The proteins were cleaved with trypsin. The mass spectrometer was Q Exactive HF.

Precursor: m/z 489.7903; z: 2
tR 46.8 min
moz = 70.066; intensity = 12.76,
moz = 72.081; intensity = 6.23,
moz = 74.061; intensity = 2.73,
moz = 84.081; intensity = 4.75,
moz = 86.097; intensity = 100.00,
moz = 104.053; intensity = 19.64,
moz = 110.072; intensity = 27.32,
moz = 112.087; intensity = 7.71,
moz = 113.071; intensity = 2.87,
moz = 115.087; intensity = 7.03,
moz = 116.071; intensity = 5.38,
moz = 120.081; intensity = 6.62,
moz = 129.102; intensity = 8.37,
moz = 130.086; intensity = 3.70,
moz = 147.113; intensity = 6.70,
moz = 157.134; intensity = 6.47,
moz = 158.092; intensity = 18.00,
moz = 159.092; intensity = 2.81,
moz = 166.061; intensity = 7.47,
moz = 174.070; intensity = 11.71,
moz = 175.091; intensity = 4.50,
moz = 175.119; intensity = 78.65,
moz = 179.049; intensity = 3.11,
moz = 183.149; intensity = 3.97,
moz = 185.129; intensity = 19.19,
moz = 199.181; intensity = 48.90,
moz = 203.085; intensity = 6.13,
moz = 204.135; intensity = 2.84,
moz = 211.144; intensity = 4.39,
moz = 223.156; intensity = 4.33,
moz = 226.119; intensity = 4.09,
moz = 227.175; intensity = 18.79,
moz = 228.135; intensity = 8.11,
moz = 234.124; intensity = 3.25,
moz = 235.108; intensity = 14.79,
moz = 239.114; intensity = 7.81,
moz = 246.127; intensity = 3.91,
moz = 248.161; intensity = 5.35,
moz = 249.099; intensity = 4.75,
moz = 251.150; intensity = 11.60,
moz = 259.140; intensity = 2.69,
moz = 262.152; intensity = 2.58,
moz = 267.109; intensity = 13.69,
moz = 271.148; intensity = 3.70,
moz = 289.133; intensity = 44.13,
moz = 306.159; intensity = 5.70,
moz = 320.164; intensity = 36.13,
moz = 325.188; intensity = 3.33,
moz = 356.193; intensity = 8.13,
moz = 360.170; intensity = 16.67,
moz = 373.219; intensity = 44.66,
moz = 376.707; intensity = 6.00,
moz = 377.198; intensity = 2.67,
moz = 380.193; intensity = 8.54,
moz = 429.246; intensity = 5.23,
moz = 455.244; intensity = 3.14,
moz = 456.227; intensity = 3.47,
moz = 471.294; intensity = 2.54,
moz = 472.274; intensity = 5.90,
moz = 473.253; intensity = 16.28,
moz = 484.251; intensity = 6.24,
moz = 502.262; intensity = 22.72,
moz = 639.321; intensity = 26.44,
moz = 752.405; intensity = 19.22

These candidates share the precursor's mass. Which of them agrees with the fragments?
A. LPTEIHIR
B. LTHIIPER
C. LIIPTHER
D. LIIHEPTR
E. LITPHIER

D fits best.

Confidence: 0.99
Matched peaks:
- 70.066: immonium P
- 74.061: immonium T
- 86.097: immonium L/I
- 110.072: immonium H
- 112.087: immonium R-17
- 158.092: y(1)-17
- 175.119: y(1)
- 199.181: a(2)
- 223.156: internal IH-28
- 227.175: b(2)
- 239.114: internal HE-28
- 249.099: internal HE-18
- 251.150: internal IH
- 259.140: y(2)-17
- 267.109: internal HE
- 320.164: y(5)^2+
- 356.193: y(3)-17
- 373.219: y(3)
- 376.707: y(6)^2+
- 380.193: internal IHE
- 484.251: y(4)-18
- 502.262: y(4)
- 639.321: y(5)
- 752.405: y(6)